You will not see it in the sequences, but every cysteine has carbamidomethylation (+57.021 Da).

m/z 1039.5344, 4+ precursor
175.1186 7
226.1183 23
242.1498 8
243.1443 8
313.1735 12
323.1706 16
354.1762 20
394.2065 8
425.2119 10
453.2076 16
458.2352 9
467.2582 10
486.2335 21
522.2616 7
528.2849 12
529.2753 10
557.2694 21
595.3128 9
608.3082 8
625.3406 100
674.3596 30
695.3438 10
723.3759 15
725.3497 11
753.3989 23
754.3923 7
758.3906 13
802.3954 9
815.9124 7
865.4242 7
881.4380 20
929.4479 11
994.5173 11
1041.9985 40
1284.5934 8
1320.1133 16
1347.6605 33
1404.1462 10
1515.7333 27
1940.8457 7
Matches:
1. LSDHPPTLPLQQHQHQPQPPQYAPAPQQLQQPPQQR as its M+1 isotope: highly likely, 85%
2. none of these: less likely, 15%
Modifications: none
Chemical formula: C184H281N57O54
Calculated mass: 4153.0994 Da
Share of listed intensity explained: 63%
Cleavages seen: 8 of 35
From protein: GRB2-related adapter protein 2 (GRAP2, O75791)
Location: 186-221
Taxon: Homo sapiens
Order taken from the database: S2-H4, P5-Q21, Y22-A25, P26-Q30, P33-Q35
Labelled peaks: 625.3406 = y5; 1347.6605 = y35^3; 674.3596 = y11^2; 226.1183 = internal-QP; 753.3989 = y6; 557.2694 = internal-PPQYA; 486.2335 = internal-PPQY; 354.1762 = internal-QPQ; 323.1706 = internal-PQP; 453.2076 = b4; 723.3759 = internal-PQQLQQ; 313.1735 = y5^2; 528.2849 = y4; 425.2119 = a4; 467.2582 = internal-PLQQ; 802.3954 = b21^3; 242.1498 = internal-LQ; 608.3082 = y5-NH3; 394.2065 = internal-PAPQ; 522.2616 = internal-PAPQQ; 175.1186 = y1

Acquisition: Organism: Homo sapiens. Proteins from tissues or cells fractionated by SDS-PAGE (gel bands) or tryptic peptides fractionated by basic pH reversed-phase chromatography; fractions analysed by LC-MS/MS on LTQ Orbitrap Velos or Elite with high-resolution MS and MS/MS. Experimental condition: clinical group: histologically normal; time: adult; material: CD8+ T cells; extract: basic reversed-phase peptide fractionation; method: basic reversed-phase fractionation, LTQ Orbitrap Elite; fraction: 13. enzyme=trypsin. Spectra were acquired by HCD fragmentation.